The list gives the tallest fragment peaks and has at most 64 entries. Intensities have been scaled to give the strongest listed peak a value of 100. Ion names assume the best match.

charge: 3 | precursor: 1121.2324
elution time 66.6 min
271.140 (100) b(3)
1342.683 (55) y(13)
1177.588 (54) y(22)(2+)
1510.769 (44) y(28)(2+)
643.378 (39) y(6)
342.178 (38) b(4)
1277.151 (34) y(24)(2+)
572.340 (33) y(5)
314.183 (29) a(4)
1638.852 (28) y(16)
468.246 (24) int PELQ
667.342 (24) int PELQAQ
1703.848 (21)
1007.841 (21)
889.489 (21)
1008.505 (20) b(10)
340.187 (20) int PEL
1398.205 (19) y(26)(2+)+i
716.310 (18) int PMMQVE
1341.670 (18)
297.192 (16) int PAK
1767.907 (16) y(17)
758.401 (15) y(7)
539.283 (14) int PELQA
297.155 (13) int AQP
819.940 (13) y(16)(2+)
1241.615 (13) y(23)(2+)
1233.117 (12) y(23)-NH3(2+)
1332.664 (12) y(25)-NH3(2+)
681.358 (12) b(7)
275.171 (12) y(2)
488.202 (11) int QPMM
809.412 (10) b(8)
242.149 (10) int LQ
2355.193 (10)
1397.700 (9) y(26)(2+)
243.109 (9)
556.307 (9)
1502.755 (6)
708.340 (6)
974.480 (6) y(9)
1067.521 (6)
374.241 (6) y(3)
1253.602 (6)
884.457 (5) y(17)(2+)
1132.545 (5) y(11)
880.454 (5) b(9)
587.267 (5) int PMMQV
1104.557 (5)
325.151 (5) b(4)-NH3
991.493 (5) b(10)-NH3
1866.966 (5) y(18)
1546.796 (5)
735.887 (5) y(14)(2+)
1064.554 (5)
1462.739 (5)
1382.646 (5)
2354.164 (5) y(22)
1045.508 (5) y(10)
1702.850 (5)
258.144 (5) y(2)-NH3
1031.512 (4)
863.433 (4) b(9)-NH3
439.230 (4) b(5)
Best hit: GVNAPELQAQPMMQVEPAKPLSATDDAPTVQK
Probability: 0.99
Modified residues: none; Precursor mass error: +1.8 ppm; Intensity explained: 84%; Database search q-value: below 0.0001; Protein's organism: Myxococcus xanthus; Observed mass: 3360.675 Da; Order taken from the database: G1-N3, P11-Q14, P17-A18, P20-L21, T24-D25, P28-T29, Q31-K32

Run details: Species sampled: Myxococcus xanthus DK 1622. Recorded for this sample: strain: DK1622 derivative. Proteolysis was carried out with trypsin. Instrument used: Q Exactive.